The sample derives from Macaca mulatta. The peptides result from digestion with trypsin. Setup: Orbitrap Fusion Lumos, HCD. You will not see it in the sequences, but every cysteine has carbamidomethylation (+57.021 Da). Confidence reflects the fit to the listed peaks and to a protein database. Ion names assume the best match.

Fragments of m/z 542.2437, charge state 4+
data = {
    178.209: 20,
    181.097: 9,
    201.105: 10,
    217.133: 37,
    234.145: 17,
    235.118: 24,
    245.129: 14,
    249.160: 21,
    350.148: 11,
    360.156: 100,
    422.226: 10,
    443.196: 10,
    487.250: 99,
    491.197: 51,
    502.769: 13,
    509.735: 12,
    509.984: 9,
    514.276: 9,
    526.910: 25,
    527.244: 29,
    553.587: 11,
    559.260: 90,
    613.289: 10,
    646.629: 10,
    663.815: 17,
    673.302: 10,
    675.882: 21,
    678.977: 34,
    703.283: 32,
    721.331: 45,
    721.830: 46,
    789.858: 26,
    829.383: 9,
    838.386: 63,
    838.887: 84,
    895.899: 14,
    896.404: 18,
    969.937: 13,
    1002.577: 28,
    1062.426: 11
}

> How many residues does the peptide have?
17 amino acid residues.

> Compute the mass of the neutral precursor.
2164.946 Da, where the mass equals 4 times (m/z − 1.00728).

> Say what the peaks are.
mz,ion
201.105,a2
217.133,internal PF-CO
234.145,y2
235.118,internal PH
245.129,internal PF
350.148,internal YW
360.156,b9+++
487.250,y7++
491.197,b4
526.910,y12+++
527.244,y12+++ isotope
559.260,y13+++
613.289,y9++
646.629,y15+++
663.815,y10++
678.977,y16+++
703.283,internal PHDTHD
721.331,y11++
721.830,y11++ isotope
789.858,y12++
829.383,y13-H2O++
838.386,y13++
838.887,y13++ isotope
895.899,y14++
896.404,y14++ isotope

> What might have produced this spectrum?
#1 MPFDPHDTHDSRFYWSK (99%)

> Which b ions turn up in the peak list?
b4 and b9.